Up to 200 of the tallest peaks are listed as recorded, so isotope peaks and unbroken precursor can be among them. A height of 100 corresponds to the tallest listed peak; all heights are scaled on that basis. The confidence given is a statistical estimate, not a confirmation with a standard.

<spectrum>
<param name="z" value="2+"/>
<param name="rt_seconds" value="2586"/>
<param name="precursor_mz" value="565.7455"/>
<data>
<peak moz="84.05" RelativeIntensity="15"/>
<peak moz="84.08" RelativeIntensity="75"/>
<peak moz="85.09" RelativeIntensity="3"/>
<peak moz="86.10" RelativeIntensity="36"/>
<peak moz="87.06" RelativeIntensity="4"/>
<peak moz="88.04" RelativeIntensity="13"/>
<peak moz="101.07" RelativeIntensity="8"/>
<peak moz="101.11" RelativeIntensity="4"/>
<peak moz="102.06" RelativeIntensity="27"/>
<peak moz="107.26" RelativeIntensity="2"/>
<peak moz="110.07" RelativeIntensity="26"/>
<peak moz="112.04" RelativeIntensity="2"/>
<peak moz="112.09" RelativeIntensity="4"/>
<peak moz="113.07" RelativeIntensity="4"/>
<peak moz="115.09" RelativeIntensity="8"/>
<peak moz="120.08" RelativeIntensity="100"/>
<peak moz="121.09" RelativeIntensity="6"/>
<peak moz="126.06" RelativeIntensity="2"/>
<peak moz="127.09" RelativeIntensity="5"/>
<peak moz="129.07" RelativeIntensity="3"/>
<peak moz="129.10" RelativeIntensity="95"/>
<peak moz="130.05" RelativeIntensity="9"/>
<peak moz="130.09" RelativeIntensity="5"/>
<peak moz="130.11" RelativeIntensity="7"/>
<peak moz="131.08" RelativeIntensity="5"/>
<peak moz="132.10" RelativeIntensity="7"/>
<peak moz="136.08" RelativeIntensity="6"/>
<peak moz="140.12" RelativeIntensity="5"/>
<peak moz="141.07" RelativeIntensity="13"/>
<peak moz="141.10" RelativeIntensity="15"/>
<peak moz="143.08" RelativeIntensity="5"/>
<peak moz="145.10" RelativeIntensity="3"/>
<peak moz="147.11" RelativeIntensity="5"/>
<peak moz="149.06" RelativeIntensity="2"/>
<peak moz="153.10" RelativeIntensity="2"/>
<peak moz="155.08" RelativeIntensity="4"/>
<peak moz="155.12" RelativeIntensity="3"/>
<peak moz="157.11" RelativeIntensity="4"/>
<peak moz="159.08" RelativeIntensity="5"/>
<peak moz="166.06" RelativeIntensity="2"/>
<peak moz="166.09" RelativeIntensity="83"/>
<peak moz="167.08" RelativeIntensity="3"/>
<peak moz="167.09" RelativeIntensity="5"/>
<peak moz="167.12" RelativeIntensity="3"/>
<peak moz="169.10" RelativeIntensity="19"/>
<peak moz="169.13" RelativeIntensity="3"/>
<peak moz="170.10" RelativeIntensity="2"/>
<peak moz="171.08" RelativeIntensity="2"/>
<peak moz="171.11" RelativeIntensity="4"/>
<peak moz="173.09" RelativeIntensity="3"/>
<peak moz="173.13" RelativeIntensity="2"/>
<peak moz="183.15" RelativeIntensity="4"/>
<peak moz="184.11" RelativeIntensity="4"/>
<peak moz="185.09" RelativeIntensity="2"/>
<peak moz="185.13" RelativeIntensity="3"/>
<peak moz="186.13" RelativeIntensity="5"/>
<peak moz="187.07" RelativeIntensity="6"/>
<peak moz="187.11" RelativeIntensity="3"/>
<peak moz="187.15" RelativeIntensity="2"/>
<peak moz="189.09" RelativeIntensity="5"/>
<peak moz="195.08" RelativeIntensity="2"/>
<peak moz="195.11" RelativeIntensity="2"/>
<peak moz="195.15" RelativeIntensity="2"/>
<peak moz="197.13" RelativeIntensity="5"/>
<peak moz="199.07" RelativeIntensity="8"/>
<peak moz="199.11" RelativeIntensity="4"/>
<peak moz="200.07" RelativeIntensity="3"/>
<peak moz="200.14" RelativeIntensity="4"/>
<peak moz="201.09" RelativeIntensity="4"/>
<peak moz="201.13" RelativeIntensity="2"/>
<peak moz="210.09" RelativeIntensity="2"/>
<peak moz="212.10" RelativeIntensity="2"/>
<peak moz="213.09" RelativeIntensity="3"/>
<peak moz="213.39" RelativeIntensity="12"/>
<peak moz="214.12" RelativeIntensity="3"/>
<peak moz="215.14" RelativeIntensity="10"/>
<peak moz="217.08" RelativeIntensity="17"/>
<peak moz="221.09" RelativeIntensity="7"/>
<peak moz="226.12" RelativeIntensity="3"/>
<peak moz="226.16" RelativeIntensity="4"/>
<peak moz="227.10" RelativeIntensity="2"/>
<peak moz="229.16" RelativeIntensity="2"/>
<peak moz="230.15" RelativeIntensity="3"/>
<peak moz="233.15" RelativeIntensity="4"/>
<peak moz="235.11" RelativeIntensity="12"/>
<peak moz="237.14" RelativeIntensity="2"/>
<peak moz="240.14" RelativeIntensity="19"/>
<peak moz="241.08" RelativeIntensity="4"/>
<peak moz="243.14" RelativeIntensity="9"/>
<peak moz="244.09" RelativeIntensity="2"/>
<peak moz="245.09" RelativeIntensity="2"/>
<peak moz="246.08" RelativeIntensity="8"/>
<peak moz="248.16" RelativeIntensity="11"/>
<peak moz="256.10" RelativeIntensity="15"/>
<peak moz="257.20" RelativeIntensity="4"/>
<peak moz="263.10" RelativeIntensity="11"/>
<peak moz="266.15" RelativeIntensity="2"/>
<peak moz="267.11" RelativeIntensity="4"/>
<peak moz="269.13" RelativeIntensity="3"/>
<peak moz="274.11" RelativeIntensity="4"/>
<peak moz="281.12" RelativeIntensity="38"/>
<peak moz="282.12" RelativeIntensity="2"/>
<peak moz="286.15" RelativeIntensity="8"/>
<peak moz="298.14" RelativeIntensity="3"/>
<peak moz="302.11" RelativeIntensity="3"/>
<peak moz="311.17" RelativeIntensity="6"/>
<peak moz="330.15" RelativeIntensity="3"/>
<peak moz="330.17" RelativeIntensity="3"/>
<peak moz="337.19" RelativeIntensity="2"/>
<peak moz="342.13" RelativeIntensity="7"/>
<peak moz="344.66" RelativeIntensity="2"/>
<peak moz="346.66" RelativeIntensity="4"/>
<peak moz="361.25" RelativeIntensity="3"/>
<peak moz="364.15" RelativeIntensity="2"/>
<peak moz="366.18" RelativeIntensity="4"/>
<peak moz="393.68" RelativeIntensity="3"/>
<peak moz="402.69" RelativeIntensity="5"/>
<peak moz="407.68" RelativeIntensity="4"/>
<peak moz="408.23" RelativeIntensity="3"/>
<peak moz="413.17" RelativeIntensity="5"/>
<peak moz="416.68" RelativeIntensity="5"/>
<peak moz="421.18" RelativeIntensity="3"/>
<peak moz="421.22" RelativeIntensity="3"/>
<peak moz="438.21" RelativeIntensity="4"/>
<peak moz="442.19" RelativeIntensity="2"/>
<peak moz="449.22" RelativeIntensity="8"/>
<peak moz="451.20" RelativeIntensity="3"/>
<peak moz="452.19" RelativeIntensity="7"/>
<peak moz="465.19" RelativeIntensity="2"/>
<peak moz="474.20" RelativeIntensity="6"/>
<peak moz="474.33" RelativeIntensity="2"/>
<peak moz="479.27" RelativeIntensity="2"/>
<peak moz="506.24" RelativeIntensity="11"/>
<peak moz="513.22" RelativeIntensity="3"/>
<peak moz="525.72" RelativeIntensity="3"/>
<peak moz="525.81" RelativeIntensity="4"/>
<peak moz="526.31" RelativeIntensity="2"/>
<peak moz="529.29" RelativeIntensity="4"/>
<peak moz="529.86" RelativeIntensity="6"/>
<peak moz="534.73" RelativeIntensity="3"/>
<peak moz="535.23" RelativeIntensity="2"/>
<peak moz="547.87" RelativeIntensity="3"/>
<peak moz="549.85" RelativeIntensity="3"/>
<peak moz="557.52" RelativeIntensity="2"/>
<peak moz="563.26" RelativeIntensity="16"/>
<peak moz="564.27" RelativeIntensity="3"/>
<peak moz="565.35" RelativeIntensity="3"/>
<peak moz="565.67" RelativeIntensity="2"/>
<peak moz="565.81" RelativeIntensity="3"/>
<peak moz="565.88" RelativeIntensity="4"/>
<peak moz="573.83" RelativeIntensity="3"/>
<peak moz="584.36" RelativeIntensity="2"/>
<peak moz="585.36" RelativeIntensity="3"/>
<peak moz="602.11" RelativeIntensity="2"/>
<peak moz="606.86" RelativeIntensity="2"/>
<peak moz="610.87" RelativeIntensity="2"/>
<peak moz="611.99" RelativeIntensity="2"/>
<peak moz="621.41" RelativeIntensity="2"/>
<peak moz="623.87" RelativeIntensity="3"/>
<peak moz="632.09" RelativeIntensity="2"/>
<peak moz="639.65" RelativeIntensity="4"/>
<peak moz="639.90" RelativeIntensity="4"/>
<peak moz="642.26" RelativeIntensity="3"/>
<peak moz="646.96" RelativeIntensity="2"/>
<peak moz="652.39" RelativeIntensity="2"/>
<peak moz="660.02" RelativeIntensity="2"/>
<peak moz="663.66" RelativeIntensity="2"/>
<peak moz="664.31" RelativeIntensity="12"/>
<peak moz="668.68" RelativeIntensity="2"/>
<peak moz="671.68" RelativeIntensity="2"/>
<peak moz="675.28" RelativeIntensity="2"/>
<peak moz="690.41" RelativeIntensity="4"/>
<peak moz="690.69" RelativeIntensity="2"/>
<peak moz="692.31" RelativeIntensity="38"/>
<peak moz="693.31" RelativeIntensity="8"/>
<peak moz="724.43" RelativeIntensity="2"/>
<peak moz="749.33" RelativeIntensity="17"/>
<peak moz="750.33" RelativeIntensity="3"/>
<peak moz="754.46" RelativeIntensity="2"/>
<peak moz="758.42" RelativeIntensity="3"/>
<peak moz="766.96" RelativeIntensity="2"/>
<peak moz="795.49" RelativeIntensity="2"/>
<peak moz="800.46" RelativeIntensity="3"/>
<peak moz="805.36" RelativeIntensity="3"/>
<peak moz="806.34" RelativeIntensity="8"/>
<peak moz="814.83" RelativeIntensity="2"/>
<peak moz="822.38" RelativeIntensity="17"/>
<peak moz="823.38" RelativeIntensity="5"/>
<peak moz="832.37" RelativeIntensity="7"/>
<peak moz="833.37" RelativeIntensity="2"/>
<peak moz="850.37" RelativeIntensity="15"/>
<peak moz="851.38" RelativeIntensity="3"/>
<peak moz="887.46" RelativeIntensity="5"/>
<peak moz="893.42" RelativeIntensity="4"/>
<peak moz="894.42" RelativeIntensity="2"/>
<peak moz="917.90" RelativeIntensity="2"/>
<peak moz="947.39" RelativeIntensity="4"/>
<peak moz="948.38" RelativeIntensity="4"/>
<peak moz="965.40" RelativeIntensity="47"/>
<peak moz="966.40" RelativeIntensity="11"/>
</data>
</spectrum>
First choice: REYGGEGTDF
Estimated confidence: 99%
Mods: none; Formula: C48H67N13O19; Calculated monoisotopic mass: 1129.4676 Da; Precursor error: +7.8 ppm; Matched intensity: 41%; Bond coverage: 8 of 9; Species: Homo sapiens; Order taken from the database: R1-E2
Peak assignments: imm(E-H2O) (84.05), imm(D) (88.04), imm(E) (102.06), imm(R-NH3) (112.09), imm(F) (120.08), imm(F)+i (121.09), imm(Y) (136.08), y1 (166.09), y1+i (167.09), GGE internal (244.09), GTD-H2O internal (256.10), y2-H2O (263.10), b2-NH3 (269.13), GTD internal (274.11), y2 (281.12), y2+i (282.12), b2 (286.15), b6^2 (346.66), y3-H2O (364.15), b8-H2O^2 (416.68), y4-H2O (421.18), a3 (421.22), b3 (449.22), b9-H2O^2 (474.20), b4 (506.24), b5 (563.26), b5+i (564.27), a6 (664.31), b6-NH3 (675.28), b6 (692.31), b6+i (693.31), b7 (749.33), b7+i (750.33), a8 (822.38), a8+i (823.38), b8-H2O (832.37), b8-H2O+i (833.37), b8 (850.37), b8+i (851.38), b9-H2O (947.39), b9-NH3 (948.38), b9 (965.40), b9+i (966.40)

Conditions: Sample: Homo sapiens. HLA-I complexes immunoprecipitated with cross-linked W6/32 antibody from 10^8 cells, C18 desalting, iRT spike-in; Easy-nLC 1200 with 450 mm C18 column, 120 min gradient, Q Exactive HF-X, DDA Top20 and DIA. Note that the peptides were measured with no protease digestion. Fragmentation by HCD.